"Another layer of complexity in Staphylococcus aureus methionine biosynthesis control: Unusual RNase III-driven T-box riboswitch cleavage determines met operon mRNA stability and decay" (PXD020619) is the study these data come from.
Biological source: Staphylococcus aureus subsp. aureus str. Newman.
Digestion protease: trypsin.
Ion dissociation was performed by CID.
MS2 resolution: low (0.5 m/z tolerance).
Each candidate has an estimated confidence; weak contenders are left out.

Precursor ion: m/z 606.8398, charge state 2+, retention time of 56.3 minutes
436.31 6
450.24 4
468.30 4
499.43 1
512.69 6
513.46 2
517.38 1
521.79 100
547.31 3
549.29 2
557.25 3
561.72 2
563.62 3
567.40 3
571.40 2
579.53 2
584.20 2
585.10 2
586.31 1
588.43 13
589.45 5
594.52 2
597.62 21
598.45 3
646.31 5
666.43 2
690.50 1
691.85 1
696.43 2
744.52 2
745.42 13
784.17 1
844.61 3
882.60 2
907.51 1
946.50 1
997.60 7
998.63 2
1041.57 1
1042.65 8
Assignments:
450.24 b5-H2O
468.30 b5
521.79 y9²⁺
547.31 y4
557.25 y10²⁺
567.40 b6
597.62 prec-H2O²⁺
646.31 y5
666.43 b7
745.42 y6
844.61 y7
1042.65 y9
Peptide call: VAPTVVVDYNK(+8)
Estimated confidence: very high
Alternative assignments: n/a
Calculated mass: 1211.6641 Da
Matched intensity: 69%
Cleavages seen: 6 of 10
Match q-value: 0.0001
Protein match: Iron compound ABC transporter, iron compound-binding protein (NWMN_2185, A0A0H3KA04)
Taxon: Staphylococcus aureus
Stretches of unproven order: P3-T4, D8-K11